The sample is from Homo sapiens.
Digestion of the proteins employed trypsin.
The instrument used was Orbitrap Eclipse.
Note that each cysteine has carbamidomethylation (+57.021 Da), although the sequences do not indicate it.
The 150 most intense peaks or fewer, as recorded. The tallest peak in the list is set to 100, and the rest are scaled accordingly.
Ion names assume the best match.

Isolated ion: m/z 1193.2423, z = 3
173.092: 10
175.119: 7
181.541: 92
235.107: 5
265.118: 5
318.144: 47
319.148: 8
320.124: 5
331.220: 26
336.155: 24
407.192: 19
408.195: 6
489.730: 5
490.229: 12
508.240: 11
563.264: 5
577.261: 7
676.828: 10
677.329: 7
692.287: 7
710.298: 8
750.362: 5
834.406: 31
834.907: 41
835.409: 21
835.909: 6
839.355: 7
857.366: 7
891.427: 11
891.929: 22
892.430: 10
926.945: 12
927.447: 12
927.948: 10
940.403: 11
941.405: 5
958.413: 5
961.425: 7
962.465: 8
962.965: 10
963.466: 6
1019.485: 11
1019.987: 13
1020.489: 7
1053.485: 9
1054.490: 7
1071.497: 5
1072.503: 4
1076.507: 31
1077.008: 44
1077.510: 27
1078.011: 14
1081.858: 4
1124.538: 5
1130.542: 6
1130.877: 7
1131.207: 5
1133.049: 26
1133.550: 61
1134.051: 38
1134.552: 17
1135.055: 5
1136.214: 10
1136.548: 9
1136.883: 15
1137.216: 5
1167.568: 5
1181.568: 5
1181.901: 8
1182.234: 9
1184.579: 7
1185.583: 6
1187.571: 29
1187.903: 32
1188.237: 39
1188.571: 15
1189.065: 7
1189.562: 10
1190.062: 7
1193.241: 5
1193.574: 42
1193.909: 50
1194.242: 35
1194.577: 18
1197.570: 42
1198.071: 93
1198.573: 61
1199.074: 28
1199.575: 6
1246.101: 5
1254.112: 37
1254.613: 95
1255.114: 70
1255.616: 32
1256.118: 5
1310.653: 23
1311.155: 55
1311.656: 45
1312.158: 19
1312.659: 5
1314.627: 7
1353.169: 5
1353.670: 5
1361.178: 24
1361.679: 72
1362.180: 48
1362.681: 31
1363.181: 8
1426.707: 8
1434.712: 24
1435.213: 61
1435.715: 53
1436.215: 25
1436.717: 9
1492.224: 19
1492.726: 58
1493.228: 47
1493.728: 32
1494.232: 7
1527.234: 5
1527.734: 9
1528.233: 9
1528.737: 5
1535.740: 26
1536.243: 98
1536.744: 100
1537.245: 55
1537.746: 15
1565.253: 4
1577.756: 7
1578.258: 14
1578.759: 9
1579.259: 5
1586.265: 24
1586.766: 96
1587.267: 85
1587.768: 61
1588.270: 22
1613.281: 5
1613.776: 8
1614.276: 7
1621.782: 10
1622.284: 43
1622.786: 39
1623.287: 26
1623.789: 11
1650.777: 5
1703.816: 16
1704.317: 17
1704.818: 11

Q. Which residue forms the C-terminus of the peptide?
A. The residue is arginine (R).

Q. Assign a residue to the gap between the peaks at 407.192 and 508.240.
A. Peak-to-peak difference 101.048; matches threonine (T), residue mass 101.048.

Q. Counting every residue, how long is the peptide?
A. Peptide length = 31 residues.

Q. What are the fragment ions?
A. 175.119: y1, 331.220: y2, 489.730: y7^2, 563.264: y8^2, 676.828: y10^2, 750.362: y11^2, 834.406: y13^2, 891.427: y14^2, 926.945: y15^2, 962.465: y16^2, 1019.485: y17^2, 1076.507: y18^2, 1133.049: y19^2, 1197.570: y20^2, 1254.112: y21^2, 1310.653: y22^2, 1361.178: y23^2, 1434.712: y24^2, 1492.224: y25^2, 1535.740: y26^2, 1586.265: y27^2, 1621.782: y28^2, 173.092: b2, 336.155: b3, 407.192: b4, 508.240: b5, 710.298: b7, 857.366: b8, 958.413: b9, 1071.497: b10, 1184.579: b11, 1426.707: b13, 961.425: y7-17, 1650.777: y13-17, 1124.538: y19-17^2, 1527.234: y26-17^2, 1577.756: y27-17^2, 1613.281: y28-17^2, 318.144: b3-18, 490.229: b5-18, 577.261: b6-18, 692.287: b7-18, 839.355: b8-18, 940.403: b9-18, 1053.485: b10-18, 1187.571: p-17^3, 1193.241: p^3, 235.107: internal YA, 265.118: internal TY, 319.148: b3-18 iso1, 408.195: b4 iso1, 677.329: y10^2 iso1, 834.907: y13^2 iso1, 835.409: y13^2 iso2, 835.909: y13^2 iso3, 891.929: y14^2 iso1, 892.430: y14^2 iso2, 927.447: y15^2 iso1, 927.948: y15^2 iso2, 941.405: b9-18 iso1, 962.965: y16^2 iso1, 963.466: y16^2 iso2, 1019.987: y17^2 iso1, 1020.489: y17^2 iso2, 1054.490: b10-18 iso1, 1072.503: b10 iso1, 1077.008: y18^2 iso1, 1077.510: y18^2 iso2, 1078.011: y18^2 iso3, 1133.550: y19^2 iso1, 1134.051: y19^2 iso2, 1134.552: y19^2 iso3, 1185.583: b11 iso1, 1187.903: p-17^3 iso1, 1188.237: p-17^3 iso2, 1188.571: p-17^3 iso3, 1198.071: y20^2 iso1, 1198.573: y20^2 iso2, 1199.074: y20^2 iso3, 1254.613: y21^2 iso1, 1255.114: y21^2 iso2, 1255.616: y21^2 iso3, 1311.155: y22^2 iso1, 1311.656: y22^2 iso2, 1312.158: y22^2 iso3, 1361.679: y23^2 iso1, 1362.180: y23^2 iso2, 1362.681: y23^2 iso3, 1435.213: y24^2 iso1, 1435.715: y24^2 iso2, 1436.215: y24^2 iso3, 1492.726: y25^2 iso1, 1493.228: y25^2 iso2, 1493.728: y25^2 iso3, 1527.734: y26-17^2 iso1, 1528.233: y26-17^2 iso2, 1528.737: y26-17^2 iso3, 1578.258: y27-17^2 iso1, 1578.759: y27-17^2 iso2, 1579.259: y27-17^2 iso3, 1613.776: y28-17^2 iso1, 1614.276: y28-17^2 iso2

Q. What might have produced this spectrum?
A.
1. ATYATSDFTLLELNNAANPAFNLFW[+31.9898]AGWDRR: 85%

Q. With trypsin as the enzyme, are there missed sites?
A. Missed cleavage count: 1; located after R30.

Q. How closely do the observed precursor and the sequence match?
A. Theoretical m/z 1193.2427; mass error -0.3 ppm.

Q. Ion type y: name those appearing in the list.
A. y1, y2, y7, y8, y10, y11, y13, y14, y15, y16, y17, y18, y19, y20, y21, y22, y23, y24, y25, y26, y27 and y28.

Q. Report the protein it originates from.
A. Protease 1 (P15636, Achromobacter lyticus), residues 312 to 342.